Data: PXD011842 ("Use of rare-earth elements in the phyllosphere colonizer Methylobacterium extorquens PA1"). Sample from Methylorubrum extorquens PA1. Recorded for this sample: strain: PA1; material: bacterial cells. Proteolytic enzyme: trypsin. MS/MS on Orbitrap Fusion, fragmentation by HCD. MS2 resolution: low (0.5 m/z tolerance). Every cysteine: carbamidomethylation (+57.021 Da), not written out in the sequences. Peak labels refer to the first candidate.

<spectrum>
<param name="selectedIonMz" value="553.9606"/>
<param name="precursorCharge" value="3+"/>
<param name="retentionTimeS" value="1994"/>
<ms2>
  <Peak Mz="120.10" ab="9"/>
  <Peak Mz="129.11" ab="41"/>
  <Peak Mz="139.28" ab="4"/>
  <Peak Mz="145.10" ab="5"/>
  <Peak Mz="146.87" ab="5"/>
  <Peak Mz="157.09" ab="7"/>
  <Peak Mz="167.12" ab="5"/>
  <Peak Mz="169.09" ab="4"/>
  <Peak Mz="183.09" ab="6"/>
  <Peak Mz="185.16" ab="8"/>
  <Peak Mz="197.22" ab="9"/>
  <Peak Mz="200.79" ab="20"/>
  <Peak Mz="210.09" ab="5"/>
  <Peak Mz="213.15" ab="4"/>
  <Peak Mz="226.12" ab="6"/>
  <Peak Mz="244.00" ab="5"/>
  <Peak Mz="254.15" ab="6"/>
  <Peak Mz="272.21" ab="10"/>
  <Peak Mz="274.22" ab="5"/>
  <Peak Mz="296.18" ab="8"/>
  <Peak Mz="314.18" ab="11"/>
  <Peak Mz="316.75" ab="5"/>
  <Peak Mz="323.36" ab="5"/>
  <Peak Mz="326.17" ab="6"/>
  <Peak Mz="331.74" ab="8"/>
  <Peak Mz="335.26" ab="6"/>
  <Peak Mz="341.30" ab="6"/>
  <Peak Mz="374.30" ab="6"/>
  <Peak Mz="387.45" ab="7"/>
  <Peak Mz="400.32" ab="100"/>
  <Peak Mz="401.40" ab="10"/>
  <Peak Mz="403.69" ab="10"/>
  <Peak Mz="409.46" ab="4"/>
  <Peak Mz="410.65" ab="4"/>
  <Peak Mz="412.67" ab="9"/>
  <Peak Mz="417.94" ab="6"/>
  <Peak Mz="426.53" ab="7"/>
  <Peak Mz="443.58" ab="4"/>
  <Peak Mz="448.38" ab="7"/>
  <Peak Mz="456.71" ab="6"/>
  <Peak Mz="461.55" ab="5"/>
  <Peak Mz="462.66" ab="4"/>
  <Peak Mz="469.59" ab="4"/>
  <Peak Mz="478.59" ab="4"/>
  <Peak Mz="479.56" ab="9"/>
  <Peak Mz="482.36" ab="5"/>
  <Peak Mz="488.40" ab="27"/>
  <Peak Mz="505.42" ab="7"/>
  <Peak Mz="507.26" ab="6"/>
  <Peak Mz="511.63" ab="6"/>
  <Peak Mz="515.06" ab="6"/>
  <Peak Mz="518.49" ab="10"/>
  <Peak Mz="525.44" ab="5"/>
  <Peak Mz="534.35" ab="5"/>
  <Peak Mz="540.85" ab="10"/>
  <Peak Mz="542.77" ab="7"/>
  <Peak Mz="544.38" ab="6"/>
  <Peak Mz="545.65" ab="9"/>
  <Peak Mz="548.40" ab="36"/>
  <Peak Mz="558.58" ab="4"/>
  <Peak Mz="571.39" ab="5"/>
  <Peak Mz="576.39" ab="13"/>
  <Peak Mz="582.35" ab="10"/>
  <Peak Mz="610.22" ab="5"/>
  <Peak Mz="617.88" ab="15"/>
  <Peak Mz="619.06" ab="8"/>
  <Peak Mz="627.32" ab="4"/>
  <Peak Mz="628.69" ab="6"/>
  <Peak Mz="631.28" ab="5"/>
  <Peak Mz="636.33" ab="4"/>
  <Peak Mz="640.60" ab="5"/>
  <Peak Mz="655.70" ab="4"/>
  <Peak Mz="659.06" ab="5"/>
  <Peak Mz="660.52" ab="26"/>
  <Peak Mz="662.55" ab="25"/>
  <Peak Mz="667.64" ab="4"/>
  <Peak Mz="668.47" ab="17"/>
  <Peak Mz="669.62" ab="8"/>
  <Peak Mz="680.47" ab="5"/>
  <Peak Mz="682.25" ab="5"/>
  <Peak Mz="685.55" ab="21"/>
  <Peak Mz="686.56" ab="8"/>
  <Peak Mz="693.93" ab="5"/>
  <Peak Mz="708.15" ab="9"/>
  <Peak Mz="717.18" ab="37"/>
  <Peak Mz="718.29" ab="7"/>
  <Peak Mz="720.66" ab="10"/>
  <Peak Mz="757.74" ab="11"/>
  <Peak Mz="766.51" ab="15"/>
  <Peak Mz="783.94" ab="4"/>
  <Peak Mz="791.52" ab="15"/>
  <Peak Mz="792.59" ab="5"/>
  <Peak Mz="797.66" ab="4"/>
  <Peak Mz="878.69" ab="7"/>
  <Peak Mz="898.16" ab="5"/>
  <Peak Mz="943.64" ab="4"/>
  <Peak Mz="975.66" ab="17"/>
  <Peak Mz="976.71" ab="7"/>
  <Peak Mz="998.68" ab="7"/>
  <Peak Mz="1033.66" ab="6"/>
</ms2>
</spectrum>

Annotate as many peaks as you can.
y3 400.32; y3++ 200.79; y5 662.55; y6 791.52; y8 975.66; y8++ 488.40; y9++ 545.65; y11++ 660.52; y12++ 717.18; y13++ 766.51; b3 341.30; b5 571.39; b6 685.55; b9 998.68; y1-H2O 129.11; y8-H2O++ 479.56; y12-H2O++ 708.15; b3-H2O 323.36; b6-NH3 668.47; b13++ or y13-H2O++ 757.74; prec-H2O+++ 548.40; imm(F) 120.10; y3 iso1 401.40; b6-NH3 iso1 669.62; b6 iso1 686.56; y6 iso1 792.59; y8 iso1 976.71

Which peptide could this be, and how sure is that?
{"KVLTENPSEFDPRK": "99%"}

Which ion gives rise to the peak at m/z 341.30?
At m/z 341.30: b3, corresponding to the first 3 residues (KVL), charge 1+.

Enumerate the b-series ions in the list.
b3, b5, b6 and b9.

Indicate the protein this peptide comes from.
Fructose-1,6-bisphosphate aldolase (fba, A0A1S1NYK5), residues 290 to 303.